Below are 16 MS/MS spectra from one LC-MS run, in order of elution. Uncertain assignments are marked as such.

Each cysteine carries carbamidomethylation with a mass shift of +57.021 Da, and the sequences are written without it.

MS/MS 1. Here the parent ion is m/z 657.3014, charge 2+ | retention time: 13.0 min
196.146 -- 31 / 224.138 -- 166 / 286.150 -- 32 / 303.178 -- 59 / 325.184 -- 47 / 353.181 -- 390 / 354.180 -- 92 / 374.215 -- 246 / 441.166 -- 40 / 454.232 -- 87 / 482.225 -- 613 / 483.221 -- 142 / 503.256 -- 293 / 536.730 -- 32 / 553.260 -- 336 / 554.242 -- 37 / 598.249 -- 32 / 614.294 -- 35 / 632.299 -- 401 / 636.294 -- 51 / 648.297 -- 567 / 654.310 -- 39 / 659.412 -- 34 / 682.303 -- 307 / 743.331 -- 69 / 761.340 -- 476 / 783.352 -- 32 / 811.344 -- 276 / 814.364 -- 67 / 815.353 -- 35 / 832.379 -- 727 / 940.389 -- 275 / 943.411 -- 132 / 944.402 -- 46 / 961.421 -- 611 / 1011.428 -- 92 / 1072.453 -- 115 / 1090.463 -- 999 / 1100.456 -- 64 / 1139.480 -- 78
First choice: QLE[-18.0106]EAEEEAQR (50%)
What each peak is:
224.138 b_2-H2O
286.150 y_2-NH3
303.178 y_2
325.184 a_3
353.181 b_3
374.215 y_3
454.232 a_4
482.225 b_4
503.256 y_4
536.730 y_9++
553.260 b_5
614.294 y_5-H2O
632.299 y_5
648.297 p-H2O++
654.310 a_6
682.303 b_6
743.331 y_6-H2O
761.340 y_6
783.352 a_7
811.344 b_7
814.364 y_7-H2O
815.353 y_7-NH3
832.379 y_7
940.389 b_8
943.411 y_8-H2O
944.402 y_8-NH3
961.421 y_8
1011.428 b_9
1072.453 y_9
1139.480 b_10

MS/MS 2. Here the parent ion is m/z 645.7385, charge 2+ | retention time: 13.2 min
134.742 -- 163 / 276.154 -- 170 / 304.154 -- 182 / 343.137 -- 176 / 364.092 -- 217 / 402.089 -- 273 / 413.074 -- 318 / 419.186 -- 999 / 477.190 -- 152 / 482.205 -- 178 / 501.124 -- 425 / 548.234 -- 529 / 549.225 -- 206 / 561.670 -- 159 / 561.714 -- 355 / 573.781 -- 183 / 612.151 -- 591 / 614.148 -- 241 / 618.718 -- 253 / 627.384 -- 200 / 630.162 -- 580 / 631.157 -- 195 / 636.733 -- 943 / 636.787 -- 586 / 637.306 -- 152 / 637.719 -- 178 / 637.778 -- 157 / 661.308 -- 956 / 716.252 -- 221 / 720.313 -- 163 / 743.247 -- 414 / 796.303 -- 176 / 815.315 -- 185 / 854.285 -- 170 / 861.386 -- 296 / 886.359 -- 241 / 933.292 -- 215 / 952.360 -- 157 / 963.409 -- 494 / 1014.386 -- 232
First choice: EM[+15.9949]EAELEDER plus an aluminium ion in place of three protons (+23.958 Da), site not determined (90%)
Species: Homo sapiens
What each peak is:
304.154 y_2
402.089 a_3
419.186 y_3
501.124 b_4
548.234 y_4
612.151 b_5-H2O
630.162 b_5
636.733 p-H2O++
661.308 y_5
743.247 b_6
854.285 b_7-H2O
861.386 y_7
1014.386 y_8

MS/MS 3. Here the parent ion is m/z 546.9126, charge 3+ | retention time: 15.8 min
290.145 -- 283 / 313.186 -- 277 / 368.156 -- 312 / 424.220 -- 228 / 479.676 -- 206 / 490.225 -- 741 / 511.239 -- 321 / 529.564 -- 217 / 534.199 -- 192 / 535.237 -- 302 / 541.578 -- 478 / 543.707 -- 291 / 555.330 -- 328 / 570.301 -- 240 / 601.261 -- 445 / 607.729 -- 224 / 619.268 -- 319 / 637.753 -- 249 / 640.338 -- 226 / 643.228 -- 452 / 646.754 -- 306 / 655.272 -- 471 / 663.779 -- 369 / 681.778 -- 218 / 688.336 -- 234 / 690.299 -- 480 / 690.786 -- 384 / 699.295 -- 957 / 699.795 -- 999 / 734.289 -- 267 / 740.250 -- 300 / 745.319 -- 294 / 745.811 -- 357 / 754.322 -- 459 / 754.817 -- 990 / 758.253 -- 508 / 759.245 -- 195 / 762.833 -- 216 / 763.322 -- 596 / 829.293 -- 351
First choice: IQALQQQADEAEDR, carrying an aluminium ion in place of three protons (+23.958 Da) at an undetermined site (90%)
Species: Homo sapiens
What each peak is:
290.145 y_2
313.186 b_3
490.225 y_4
534.199 y_9-H2O++
601.261 y_5-H2O
619.268 y_5
655.272 y_11-NH3++
663.779 y_11++
690.299 y_12-H2O++
690.786 y_12-NH3++
699.295 y_12++
699.795 y_12++ isotope
740.250 y_6-H2O
754.322 y_13-H2O++
754.817 y_13-NH3++
758.253 y_6
763.322 y_13++
829.293 y_7

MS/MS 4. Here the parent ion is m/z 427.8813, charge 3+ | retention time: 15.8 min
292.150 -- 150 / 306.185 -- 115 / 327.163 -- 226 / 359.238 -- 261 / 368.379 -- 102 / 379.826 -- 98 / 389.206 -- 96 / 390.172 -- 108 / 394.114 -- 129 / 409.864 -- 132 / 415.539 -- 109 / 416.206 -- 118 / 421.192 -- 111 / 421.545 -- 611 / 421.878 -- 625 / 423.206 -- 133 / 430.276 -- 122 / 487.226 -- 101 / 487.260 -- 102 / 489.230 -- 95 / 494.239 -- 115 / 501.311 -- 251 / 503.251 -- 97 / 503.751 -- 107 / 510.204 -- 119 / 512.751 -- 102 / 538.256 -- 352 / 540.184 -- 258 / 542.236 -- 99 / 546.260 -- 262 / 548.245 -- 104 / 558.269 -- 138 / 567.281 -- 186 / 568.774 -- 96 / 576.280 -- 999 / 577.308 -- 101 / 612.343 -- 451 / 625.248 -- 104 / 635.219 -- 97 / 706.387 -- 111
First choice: KEEELQAALAR with an aluminium ion in place of three protons (+23.958 Da) (unlocalised) (90%)
What each peak is:
359.238 y_3
394.114 b_3-NH3
421.878 p-H2O+++
430.276 y_4
501.311 y_5
512.751 y_9++
540.184 b_4
612.343 y_6-NH3

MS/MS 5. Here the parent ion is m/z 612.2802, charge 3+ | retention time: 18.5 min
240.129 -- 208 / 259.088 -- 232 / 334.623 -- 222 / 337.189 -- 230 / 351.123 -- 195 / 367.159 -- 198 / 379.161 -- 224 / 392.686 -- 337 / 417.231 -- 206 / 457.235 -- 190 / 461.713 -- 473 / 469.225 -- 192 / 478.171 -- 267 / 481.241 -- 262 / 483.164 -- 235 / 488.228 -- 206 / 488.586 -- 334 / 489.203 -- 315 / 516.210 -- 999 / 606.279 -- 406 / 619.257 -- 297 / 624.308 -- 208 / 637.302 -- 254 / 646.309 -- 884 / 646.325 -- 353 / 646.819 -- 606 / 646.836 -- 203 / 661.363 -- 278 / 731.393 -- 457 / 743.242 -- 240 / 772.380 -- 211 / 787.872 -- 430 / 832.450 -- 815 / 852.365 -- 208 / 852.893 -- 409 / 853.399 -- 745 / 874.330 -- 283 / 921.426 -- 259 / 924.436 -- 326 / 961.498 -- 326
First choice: MED[-18.0106]SVGCLETAEEVKR (25%) / MEDS[-18.0106]VGCLETAEEVKR (15%)
What each peak is, assuming the first:
606.279 p-H2O+++
637.302 y_11-H2O++
646.325 y_11++
731.393 y_6
743.242 b_7-H2O
787.872 y_14++
832.450 y_7
874.330 b_8
961.498 y_8

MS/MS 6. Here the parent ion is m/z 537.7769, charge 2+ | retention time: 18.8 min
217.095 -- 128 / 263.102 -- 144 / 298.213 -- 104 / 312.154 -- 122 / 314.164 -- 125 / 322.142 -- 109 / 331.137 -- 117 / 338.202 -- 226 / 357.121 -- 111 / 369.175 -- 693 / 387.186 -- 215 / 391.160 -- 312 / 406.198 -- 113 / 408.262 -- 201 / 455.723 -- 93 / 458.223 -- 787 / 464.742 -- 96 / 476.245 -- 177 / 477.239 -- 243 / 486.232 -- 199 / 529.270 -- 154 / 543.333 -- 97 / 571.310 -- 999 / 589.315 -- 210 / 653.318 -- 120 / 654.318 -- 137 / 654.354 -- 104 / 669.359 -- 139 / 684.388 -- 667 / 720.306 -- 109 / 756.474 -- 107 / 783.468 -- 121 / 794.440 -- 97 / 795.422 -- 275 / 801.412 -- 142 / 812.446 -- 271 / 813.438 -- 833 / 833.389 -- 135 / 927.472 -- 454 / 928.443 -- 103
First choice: FDQLLAE[-18.0106]EK (45%) / FDQLLAEE[-18.0106]K (45%)
What each peak is, assuming the first:
263.102 b_2
298.213 int(LLA)
369.175 y_3-H2O
387.186 y_3
391.160 b_3
455.723 y_8-NH3++
458.223 y_4
486.232 b_4-H2O
529.270 p-NH3++
571.310 y_5
684.388 y_6
794.440 y_7-H2O
795.422 y_7-NH3
812.446 y_7
927.472 y_8
928.443 b_8

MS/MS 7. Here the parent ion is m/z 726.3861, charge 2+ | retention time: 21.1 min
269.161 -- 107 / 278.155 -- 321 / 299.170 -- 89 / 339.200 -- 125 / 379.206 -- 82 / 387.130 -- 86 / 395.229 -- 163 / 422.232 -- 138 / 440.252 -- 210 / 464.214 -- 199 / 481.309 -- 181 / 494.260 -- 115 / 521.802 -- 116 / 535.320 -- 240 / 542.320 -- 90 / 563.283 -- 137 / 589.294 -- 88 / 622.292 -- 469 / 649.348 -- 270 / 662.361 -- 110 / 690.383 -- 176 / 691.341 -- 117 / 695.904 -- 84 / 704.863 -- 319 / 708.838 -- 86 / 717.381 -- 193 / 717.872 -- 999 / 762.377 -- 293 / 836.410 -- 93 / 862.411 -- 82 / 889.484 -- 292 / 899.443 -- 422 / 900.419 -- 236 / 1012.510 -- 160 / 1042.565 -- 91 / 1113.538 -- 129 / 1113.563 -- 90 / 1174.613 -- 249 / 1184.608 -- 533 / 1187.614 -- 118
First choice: [+26.0157]-QIATLHAQVADMK (90%)
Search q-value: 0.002
Species: Homo sapiens
Stretches of unproven order: A10-D11, M12-K13
What each peak is:
278.155 y_2
299.170 int(AQV)
339.200 b_3
422.232 b_4-H2O
440.252 b_4
464.214 y_4
535.320 b_5-H2O
563.283 y_5
649.348 y_12++
690.383 b_6
691.341 y_6
717.381 p-H2O++
717.872 p-NH3++
762.377 y_7
889.484 b_8
899.443 y_8
1012.510 y_9
1042.565 b_10-NH3
1113.563 y_10
1174.613 b_11
1184.608 y_11

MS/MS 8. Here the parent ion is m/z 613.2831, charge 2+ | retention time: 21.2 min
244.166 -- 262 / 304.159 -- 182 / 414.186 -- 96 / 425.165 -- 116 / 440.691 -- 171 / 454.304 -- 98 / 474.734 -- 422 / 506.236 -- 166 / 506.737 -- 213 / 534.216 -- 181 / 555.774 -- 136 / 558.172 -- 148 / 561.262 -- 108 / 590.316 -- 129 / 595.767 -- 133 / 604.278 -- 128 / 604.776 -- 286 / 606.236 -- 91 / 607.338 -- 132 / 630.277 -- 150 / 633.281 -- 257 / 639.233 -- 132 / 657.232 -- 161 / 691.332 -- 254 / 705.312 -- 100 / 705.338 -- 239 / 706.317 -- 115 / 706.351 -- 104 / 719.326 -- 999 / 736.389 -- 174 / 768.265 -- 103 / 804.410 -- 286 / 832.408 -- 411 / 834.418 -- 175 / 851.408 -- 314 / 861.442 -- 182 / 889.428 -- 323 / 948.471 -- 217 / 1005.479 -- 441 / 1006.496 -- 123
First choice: DVLLQVDDER and an aluminium ion in place of three protons (+23.958 Da), position not fixed by the fragments (90%)
Species: Homo sapiens
What each peak is:
304.159 y_2
440.691 y_7-H2O++
506.236 y_8++
555.774 y_9++
558.172 y_4
604.278 p-H2O++
604.776 p-NH3++
639.233 y_5-H2O
657.232 y_5
768.265 y_6-NH3

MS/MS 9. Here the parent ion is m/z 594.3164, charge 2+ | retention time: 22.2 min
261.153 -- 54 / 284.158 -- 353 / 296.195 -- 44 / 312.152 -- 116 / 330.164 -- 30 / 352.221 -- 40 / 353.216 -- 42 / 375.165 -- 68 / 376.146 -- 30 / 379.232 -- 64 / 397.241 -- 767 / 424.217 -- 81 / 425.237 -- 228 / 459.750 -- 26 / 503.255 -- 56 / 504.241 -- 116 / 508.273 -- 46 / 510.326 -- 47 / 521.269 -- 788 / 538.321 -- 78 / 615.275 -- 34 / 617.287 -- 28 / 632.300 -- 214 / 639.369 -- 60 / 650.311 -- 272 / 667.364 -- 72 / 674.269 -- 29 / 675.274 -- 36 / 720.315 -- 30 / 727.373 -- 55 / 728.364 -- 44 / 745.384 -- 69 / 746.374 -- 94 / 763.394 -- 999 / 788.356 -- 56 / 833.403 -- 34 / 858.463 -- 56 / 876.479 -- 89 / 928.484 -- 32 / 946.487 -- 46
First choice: TD[-18.0106]LLLEPYNK (45%) / T[-18.0106]DLLLEPYNK (40%)
Species: Homo sapiens
What each peak is, assuming the first:
261.153 y_2
284.158 a_3
312.152 b_3
375.165 int(PYN)
397.241 a_4
424.217 y_3
425.237 b_4
503.255 y_4-H2O
504.241 y_4-NH3
510.326 a_5
521.269 y_4
538.321 b_5
632.300 y_5-H2O
639.369 a_6
650.311 y_5
667.364 b_6
745.384 y_6-H2O
746.374 y_6-NH3
763.394 y_6
858.463 y_7-H2O
876.479 y_7

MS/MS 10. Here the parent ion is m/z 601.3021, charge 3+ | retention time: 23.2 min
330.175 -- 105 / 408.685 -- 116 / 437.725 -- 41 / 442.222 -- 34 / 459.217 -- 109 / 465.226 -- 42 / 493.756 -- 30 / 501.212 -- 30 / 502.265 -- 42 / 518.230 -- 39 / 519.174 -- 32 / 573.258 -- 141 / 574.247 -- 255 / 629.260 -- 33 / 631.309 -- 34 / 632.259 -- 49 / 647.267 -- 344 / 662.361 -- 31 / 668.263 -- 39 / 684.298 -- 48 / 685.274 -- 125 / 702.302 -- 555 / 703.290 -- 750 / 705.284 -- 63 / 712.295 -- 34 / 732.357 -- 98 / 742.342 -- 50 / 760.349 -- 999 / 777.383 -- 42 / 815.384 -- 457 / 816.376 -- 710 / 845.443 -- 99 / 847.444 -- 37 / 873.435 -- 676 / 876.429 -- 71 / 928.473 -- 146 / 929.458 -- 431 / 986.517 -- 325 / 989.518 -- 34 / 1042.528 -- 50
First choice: KMEEEILLLEDQ[-17.0265]NSK (40%) / KMEEEILLLEDQN[-17.0265]SK (30%)
What each peak is, assuming the first:
330.175 y_3-H2O
408.685 y_7++
459.217 y_4
465.226 y_8++
493.756 b_8++
518.230 b_4
519.174 int(MEEE)
574.247 y_5
629.260 b_5-H2O
647.267 b_5
685.274 y_6-H2O
703.290 y_6
732.357 a_6
742.342 b_6-H2O
760.349 b_6
816.376 y_7
845.443 a_7
873.435 b_7
929.458 y_8
986.517 b_8
1042.528 y_9

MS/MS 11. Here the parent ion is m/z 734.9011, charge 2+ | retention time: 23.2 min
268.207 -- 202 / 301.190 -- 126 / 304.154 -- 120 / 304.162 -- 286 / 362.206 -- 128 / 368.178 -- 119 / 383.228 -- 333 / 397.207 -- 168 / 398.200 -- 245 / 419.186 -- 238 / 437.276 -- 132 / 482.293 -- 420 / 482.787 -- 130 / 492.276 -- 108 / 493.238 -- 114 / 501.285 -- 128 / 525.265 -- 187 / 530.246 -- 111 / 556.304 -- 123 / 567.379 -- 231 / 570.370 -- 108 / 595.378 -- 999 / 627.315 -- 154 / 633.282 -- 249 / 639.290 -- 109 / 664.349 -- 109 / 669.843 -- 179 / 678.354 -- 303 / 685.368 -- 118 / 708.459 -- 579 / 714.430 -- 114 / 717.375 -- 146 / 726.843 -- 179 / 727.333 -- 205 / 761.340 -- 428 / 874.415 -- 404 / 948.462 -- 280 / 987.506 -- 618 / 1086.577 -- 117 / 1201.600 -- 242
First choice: [+26.0157]-LKDVLLQVDDER (85%)
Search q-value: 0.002
Species: Homo sapiens
Stretches of unproven order: L1-K2, V8-D9, E11-R12
What each peak is:
304.162 y_2
383.228 b_3
419.186 y_3
482.293 b_4
595.378 b_5
633.282 y_5
708.459 b_6
761.340 y_6
874.415 y_7
987.506 y_8
1086.577 y_9
1201.600 y_10

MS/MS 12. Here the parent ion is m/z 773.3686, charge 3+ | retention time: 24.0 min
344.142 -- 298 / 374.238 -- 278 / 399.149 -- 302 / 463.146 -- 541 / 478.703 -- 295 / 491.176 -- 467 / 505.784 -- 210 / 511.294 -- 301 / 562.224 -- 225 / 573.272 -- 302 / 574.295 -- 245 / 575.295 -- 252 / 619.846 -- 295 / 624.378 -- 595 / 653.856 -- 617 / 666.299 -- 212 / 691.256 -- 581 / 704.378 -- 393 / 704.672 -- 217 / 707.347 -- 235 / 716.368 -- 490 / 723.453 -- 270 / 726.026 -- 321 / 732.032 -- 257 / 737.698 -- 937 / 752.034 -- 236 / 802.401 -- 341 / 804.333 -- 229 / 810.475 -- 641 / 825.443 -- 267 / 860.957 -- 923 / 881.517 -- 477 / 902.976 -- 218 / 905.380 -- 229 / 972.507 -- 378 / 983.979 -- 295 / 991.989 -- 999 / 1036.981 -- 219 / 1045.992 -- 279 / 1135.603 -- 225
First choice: unassigned

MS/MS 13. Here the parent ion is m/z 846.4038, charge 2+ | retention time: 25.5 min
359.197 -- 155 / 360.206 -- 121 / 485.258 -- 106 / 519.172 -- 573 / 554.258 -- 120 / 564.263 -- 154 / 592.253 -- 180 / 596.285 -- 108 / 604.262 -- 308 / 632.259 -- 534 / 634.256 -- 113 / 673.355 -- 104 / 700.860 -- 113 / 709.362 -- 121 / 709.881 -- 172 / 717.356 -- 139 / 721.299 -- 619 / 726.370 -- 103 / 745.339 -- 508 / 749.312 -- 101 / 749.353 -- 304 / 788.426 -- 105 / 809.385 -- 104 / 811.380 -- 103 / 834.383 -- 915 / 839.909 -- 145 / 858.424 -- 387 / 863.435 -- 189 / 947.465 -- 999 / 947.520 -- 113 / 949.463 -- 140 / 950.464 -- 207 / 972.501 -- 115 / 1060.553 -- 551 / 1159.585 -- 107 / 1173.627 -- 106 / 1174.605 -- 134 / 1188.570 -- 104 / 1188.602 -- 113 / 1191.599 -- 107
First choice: MEEEILLLEDQN[+0.9840]SK (55%) / MEEEILLLEDQ[+0.9840]NSK (30%)
Species: Homo sapiens
What each peak is, assuming the first:
485.258 int(EEIL)
519.172 b_4
592.253 y_5
604.262 a_5
632.259 b_5
721.299 y_6
745.339 b_6
834.383 y_7
858.424 b_7
947.465 y_8
1060.553 y_9
1173.627 y_10

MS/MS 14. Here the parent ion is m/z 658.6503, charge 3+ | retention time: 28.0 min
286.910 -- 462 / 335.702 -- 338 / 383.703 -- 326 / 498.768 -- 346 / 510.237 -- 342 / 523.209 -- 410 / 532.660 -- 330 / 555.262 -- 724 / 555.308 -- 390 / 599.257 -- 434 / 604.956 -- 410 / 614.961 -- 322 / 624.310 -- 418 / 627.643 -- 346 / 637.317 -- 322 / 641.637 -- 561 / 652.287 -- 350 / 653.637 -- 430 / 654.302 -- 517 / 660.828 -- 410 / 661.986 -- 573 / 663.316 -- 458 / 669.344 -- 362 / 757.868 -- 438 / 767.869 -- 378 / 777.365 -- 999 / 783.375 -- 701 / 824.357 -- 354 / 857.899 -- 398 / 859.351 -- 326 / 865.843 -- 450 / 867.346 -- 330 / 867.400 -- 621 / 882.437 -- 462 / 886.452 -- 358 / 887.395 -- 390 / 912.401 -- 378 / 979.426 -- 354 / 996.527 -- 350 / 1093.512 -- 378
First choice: unknown

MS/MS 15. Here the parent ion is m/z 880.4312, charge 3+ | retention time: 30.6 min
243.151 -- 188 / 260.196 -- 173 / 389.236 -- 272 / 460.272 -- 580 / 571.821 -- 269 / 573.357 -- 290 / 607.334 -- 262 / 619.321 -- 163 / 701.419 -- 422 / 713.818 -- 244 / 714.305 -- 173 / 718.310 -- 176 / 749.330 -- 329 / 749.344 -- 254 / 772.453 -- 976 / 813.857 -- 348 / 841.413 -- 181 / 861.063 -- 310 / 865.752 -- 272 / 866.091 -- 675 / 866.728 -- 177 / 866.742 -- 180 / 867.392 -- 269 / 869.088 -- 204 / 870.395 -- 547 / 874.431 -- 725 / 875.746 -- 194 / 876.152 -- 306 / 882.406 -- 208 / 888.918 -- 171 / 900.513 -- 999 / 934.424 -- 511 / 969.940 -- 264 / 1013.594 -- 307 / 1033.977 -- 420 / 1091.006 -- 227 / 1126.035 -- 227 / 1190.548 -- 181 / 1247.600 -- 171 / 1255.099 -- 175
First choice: KLEGDSTDLSDQIAELQAQIAELK and an aluminium ion in place of three protons (+23.958 Da), position not fixed by the fragments (40%)
What each peak is:
260.196 y_2
389.236 y_3
460.272 y_4
571.821 y_10++
573.357 y_5
607.334 y_11++
701.419 y_6
713.818 b_13++
749.330 b_14++
772.453 y_7
813.857 b_15++
870.395 b_16++
874.431 p-H2O+++
900.513 y_8
934.424 b_17++
969.940 b_18++
1013.594 y_9
1033.977 b_19++
1126.035 b_21++
1190.548 b_22++
1247.600 y_23-NH3++

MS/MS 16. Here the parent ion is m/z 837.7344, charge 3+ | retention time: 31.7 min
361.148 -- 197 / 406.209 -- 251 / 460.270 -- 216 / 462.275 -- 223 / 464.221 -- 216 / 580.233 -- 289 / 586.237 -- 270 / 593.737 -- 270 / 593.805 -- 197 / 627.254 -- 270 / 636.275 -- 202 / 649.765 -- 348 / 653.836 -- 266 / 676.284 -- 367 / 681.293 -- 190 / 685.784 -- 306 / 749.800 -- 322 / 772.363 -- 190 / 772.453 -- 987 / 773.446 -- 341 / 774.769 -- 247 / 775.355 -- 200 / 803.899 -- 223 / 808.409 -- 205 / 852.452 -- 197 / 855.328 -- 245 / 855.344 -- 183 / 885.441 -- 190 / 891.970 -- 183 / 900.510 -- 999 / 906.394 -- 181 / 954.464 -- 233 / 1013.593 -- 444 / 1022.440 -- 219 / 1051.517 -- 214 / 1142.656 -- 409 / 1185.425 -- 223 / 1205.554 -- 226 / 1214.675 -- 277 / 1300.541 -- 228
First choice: LEGDSTDLSDQIAELQAQIAELK and an aluminium ion in place of three protons (+23.958 Da), position not fixed by the fragments (40%)
What each peak is:
460.270 y_4
772.453 y_7
855.328 b_8
900.510 y_8
1013.593 y_9

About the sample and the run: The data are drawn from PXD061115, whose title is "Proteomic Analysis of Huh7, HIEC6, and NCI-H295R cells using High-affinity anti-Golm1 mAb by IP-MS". Organism of origin: Homo sapiens. Immunoprecipitation coupled to mass spectrometry was used to find proteins interacting with Golm1 (GP73). A high-affinity anti-Golm1 monoclonal antibody or control IgG was used to pull down proteins from human cell line lysates, and proteins enriched in or exclusive to the Golm1 pull-down were considered putative partners. Sample details: strain: NCI-H295R; treatment: control IgG pull-down; extract: immunoprecipitation. The protease used was trypsin. The mass spectrometer was Bruker Daltonics timsTOF series.